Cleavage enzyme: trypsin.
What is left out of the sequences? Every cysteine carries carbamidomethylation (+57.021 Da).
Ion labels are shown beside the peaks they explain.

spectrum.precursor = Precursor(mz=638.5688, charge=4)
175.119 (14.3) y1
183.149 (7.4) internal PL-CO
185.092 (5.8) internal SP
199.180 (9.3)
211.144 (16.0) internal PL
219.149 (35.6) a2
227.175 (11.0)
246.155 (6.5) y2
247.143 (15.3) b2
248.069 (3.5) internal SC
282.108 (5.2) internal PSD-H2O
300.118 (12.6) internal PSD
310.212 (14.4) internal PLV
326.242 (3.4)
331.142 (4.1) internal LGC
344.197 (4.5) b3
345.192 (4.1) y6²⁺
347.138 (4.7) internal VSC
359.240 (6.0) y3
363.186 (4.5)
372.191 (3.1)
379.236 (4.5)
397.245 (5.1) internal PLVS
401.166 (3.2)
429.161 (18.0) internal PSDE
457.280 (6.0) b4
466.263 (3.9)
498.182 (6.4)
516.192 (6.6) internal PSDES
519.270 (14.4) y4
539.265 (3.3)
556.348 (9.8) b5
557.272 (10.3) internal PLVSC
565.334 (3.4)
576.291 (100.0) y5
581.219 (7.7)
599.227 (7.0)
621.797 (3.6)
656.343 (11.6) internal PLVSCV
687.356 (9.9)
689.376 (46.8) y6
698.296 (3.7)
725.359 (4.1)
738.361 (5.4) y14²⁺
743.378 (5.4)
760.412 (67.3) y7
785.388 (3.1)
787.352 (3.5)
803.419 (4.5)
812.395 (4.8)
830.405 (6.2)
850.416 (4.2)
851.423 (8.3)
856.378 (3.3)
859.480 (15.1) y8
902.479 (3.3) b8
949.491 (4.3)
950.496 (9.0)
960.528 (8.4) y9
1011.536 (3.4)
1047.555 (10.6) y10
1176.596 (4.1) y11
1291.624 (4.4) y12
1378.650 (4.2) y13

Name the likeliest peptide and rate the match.
VFPLVSCVSSPSDESTVALGCLAR [high, 99%]

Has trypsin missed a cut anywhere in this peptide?
No, none.

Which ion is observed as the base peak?
The signal at m/z 576.291 corresponds to y5, namely the last 5 residues (GCLAR), charge 1+.